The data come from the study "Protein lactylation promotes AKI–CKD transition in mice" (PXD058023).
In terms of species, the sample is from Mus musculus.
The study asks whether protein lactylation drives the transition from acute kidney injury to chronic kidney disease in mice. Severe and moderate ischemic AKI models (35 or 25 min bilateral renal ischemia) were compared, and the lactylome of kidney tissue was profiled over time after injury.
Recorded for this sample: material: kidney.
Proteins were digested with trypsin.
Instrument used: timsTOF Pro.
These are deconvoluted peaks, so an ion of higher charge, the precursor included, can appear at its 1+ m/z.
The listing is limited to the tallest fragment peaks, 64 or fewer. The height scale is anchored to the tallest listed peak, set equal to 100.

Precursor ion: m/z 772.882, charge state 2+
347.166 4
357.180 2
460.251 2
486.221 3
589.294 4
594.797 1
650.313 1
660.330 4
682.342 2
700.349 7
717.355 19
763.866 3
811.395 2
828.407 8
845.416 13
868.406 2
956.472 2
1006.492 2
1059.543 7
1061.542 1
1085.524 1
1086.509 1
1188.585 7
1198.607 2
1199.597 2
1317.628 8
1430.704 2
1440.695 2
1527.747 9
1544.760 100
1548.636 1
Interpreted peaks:
m/z 347.166: y3 +DGR
m/z 460.251: y4 +I
m/z 589.294: y5 +E
m/z 660.330: y6 +A
m/z 717.355: y7 +G
m/z 845.416: y8 +Q
m/z 1059.543: y9 +K(hib)
m/z 1188.585: y10 +E
m/z 594.797: y10++
m/z 1317.628: y11 +E
m/z 1430.704: y12 +L
m/z 357.180: b3 +NLE
m/z 486.221: b4 +E
m/z 700.349: b5 +K(hib)
m/z 828.407: b6 +Q
m/z 956.472: b8 +GA
m/z 1085.524: b9 +E
m/z 1198.607: b10 +I
m/z 650.313: y11-H2O++
m/z 682.342: b5-H2O
m/z 811.395: b6-NH3
m/z 868.406: b7-NH3
m/z 763.866: prec-H2O++
m/z 1544.760: prec
Peptide matches:
- NLEEK(hib)QGAEIDGR [good]
Mods: hydroxyisobutyrylation on K5 | Calculated mass: 1543.7478 Da | Explained intensity: 92% | Bonds covered: 10 of 12 | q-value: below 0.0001 | Protein match: Nucleolin (Ncl, P09405) | Position in protein: 447-459 | Residues whose order the peaks leave open: D11-R13